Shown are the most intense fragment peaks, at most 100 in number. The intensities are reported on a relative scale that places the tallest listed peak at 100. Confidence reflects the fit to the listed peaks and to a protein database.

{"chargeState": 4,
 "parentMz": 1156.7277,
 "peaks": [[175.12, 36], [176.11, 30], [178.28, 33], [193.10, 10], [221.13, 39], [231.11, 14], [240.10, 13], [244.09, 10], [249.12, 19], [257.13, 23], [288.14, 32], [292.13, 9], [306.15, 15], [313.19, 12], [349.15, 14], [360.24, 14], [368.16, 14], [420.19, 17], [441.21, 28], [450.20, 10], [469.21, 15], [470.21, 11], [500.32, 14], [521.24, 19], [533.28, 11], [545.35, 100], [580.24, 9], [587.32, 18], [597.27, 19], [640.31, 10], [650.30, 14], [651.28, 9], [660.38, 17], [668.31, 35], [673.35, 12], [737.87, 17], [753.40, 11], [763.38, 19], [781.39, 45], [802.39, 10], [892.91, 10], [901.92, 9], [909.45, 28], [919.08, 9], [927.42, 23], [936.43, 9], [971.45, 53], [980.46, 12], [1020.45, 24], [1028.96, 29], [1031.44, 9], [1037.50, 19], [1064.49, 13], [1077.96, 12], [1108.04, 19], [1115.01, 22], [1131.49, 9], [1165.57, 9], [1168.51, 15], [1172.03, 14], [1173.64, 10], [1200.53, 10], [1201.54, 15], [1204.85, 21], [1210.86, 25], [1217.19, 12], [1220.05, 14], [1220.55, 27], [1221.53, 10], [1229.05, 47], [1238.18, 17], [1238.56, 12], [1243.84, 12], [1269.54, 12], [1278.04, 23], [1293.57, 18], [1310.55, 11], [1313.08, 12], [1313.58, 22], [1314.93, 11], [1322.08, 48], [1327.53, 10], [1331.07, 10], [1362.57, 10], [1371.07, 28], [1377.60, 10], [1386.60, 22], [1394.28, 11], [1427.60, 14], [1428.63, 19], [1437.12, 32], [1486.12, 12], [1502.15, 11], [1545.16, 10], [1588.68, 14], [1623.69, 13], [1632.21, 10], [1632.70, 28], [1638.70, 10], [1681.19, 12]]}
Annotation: 175.12 [y1]; 221.13 [a2]; 231.11 [b2-H2O]; 244.09 [int(GEG)]; 249.12 [b2]; 288.14 [b3-H2O]; 306.15 [b3]; 313.19 [int(QAI)]; 349.15 [int(GYQ)]; 360.24 [y3]; 420.19 [int(GYQA)]; 441.21 [a4]; 450.20 [int(TGYQ)]; 469.21 [b4]; 545.35 [y5]; 580.24 [b5-NH3]; 587.32 [y10^2+]; 597.27 [b5]; 640.31 [a6]; 650.30 [b6-H2O]; 651.28 [b6-NH3]; 660.38 [y6]; 668.31 [b6]; 673.35 [y12^2+]; 737.87 [y13^2+]; 753.40 [a7]; 763.38 [b7-H2O]; 781.39 [b7]; 802.39 [y14^2+]; 909.45 [b8]; 1037.50 [b9]; 1077.96 [y19-H3PO4^2+]; 1165.57 [b10]; 1173.64 [y10]; 1278.04 [y24-H3PO4^2+]; 1371.07 [y26-H3PO4^2+]; 1486.12 [y28-H3PO4^2+]; 1681.19 [y32-H3PO4^2+]
Suggested sequence: FTGYQAIQQQSSSETEGEGGNTADAS[Phospho]S[Phospho]EEEGDRVEEDGKGKR (fair) or FTGYQAIQQQSSSETEGEGGNT[Phospho]ADAS[Phospho]SEEEGDRVEEDGKGKR (speculative) or FTGYQAIQQQSSSETEGEGGNT[Phospho]ADASS[Phospho]EEEGDRVEEDGKGKR (speculative)
Observed mass: 4622.882 Da

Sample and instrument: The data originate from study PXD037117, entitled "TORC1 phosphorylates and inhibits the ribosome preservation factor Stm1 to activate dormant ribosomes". Species listed for the study: Saccharomyces cerevisiae and Homo sapiens. The experiment used Orbitrap Fusion Lumos as its mass spectrometer.